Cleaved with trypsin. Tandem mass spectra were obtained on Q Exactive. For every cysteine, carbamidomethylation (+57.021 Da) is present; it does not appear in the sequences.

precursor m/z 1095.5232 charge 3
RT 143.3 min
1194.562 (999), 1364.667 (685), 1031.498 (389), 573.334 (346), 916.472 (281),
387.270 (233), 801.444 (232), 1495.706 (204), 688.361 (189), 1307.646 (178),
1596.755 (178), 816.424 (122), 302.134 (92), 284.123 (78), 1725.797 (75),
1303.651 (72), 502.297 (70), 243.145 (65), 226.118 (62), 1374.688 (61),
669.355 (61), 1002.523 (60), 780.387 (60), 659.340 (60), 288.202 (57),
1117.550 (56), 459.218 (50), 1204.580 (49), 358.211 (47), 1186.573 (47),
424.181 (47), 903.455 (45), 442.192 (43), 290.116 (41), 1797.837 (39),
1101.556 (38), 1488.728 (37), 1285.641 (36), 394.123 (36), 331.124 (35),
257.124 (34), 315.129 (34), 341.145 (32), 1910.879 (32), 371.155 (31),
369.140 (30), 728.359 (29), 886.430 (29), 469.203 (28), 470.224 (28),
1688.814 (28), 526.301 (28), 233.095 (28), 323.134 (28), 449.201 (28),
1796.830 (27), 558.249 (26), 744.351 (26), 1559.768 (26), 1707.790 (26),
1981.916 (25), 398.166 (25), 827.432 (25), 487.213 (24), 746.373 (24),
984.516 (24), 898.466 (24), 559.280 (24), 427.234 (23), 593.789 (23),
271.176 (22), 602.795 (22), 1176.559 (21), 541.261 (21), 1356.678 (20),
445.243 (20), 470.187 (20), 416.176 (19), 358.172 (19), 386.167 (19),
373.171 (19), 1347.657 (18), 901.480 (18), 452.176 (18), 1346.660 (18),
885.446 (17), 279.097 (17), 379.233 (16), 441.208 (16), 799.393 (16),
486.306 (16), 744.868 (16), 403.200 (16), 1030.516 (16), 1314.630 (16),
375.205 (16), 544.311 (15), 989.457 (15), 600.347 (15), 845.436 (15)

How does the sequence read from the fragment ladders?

For precursor m/z 1095.5232 and charge 3+: neutral mass 3283.548 Da.

Start at 19.018 (water plus a proton) and follow the y series from the C-terminus:
y2 288.202: +269.184 = a gap, perhaps L/I + R
y3 387.270: +99.068 = V
y4 502.297: +115.027 = D
y5 573.334: +71.037 = A
y6 688.361: +115.027 = D
y7 801.444: +113.083 = L/I
y8 916.472: +115.028 = D
y9 1031.498: +115.026 = D
y10 1194.562: +163.064 = Y
y11 1307.646: +113.084 = L/I
y12 1364.667: +57.021 = G
y13 1495.706: +131.039 = M
y14 1596.755: +101.049 = T
y15 1725.797: +129.042 = E
y16 1796.830: +71.033 = A
y17 1910.879: +114.049 = N
y18 1981.916: +71.037 = A
The last y ion falls 1302.64 short of MH+, which corresponds to unidentified residues

Start at 1.007 (a proton) and follow the b series from the N-terminus:
b(n) 331.124: +330.117 = unidentified residues
b(n) 459.218: +128.094 = K
b(n) 669.355: +210.137 = a gap, perhaps L/I + P
b(n) 816.424: +147.069 = F
b(n) 903.455: +87.031 = S
b(n) 1002.523: +99.068 = V
b(n) 1117.550: +115.027 = D
b(n) 1204.580: +87.030 = S
b(n) 1303.651: +99.071 = V
b(n) 1374.688: +71.037 = A
b(n) 1488.728: +114.040 = N
b(n) 1559.768: +71.040 = A
b(n) 1688.814: +129.046 = E

Result: {330.117}K{210.137}FSVDSVANAETMGLYDDLDADV{269.184}, incomplete where a mass is shown. I and L are not distinguished.

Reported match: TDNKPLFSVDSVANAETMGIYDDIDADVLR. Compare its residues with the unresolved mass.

Gap 330.117 -> TDN (330.118)
Gap 210.137 -> PL (210.137)
Gap 269.184 -> LR (269.185)
Total: 3283.555 Da calculated, 3283.548 Da from the precursor.

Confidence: 99%
Explained peaks:
y2	288.202
y3	387.270
y4	502.297
y5	573.334
y6	688.361
y7	801.444
y8	916.472
y9	1031.498
y10	1194.562
y11	1307.646
y12	1364.667
y13	1495.706
y14	1596.755
y15	1725.797
y16	1796.830
y17	1910.879
y18	1981.916
b3	331.124
b4	459.218
b6	669.355
b7	816.424
b8	903.455
b9	1002.523
b10	1117.550
b10++	559.280
b11	1204.580
b11++	602.795
b12	1303.651
b13	1374.688
b14	1488.728
b14++	744.868
b15	1559.768
b15++	780.387
b16	1688.814
b19++	989.457
y2-NH3	271.176
y8-H2O	898.466
y10-H2O	1176.559
y12-H2O	1346.660
y15-H2O	1707.790
b4-H2O	441.208
b4-NH3	442.192
b7-NH3	799.393
b8-H2O	885.446
b8-NH3	886.430
b9-H2O	984.516
b11-H2O	1186.573
b11-H2O++	593.789
b12-H2O	1285.641
b13-H2O	1356.678
int(TM)	233.095
int(NK)	243.145
int(ANA)	257.124
int(YD)	279.097
int(SVD-H2O)	284.123
int(TMG)	290.116
int(SVD)	302.134
int(NAE)	315.129
int(DNK)	358.172
int(PLF)	358.211
int(DSVA)	373.171
int(ANAE)	386.167
int(YDD)	394.123
int(TMGI)	403.200
int(NAET)	416.176
int(PLFS)	445.243
int(FSVD)	449.201
int(KPLF)	486.306
int(PLFSV)	544.311
int(PLFSVD)	659.340
y12-H2O isotope	1347.657
y16 isotope	1797.837